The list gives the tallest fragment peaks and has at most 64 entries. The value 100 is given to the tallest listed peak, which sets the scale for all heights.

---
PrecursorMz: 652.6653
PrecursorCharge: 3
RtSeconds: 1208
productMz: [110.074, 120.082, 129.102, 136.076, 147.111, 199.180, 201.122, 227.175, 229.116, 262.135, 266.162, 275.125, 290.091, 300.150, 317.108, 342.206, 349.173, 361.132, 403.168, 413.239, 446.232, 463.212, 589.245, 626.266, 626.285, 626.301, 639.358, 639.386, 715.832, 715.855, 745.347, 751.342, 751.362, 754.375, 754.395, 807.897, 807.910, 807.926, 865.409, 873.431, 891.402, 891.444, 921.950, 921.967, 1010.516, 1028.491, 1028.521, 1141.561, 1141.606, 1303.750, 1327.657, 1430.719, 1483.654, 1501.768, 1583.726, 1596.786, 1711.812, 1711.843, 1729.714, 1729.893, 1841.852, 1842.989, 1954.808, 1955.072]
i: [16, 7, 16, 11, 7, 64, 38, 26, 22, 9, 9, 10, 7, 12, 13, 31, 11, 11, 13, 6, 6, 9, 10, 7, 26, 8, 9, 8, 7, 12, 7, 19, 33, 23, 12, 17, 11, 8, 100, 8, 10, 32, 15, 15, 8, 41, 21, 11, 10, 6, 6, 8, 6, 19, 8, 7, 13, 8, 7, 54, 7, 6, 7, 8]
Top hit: LLDIACWIHHKYNSDK (high)
Modifications: none
Elemental formula: C89H134N24O24S
Theoretical neutral mass: 1954.9724 Da
Precursor mass error: +0.9 ppm
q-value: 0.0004
Taxon: Homo sapiens
Matched peaks: 110.07 = imm. H, 129.10 = y1-H2O+, 136.08 = imm. Y, 147.11 = y1+, 199.18 = a2+, 201.12 = int. LD-CO, 227.18 = b2+, 229.12 = int. LD, 262.14 = y2+, 266.16 = int. HK, 275.13 = int. HH, 290.09 = int. CW, 317.11 = int. NSD, 342.21 = b3+, 349.17 = y3+, 361.13 = int. ACW, 403.17 = int. DIAC, 413.24 = int. LDIA, 446.23 = y7++, 463.21 = y4+, 626.29 = y5+, 715.83 = y11++, 751.36 = y12++, 754.38 = y6+, 807.90 = y13++, 865.41 = y14++, 873.43 = y7-H2O+, 891.44 = y7+, 921.95 = y15++, 1010.52 = y8-H2O+, 1028.49 = y8+, 1141.56 = y9+, 1327.66 = y10+, 1430.72 = y11+, 1483.65 = y12-H2O+, 1596.79 = y13-H2O+, 1711.81 = y14-H2O+

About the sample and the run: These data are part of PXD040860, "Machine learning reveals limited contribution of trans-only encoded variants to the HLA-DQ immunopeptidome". The sample was prepared from Homo sapiens. Experimental condition: run type: fraction series; strain: IHW09060; material: HLA-homozygous B lymphoblastoid cells; medium: RPMI with 15% fetal bovine serum and sodium pyruvate; extract: HLA-DQ-bound peptides (SPVL3 antibody affinity eluate); fraction: RP-HPLC fraction 23. Sample preparation did not include digestion with a protease. Source instrument: TripleTOF 5600.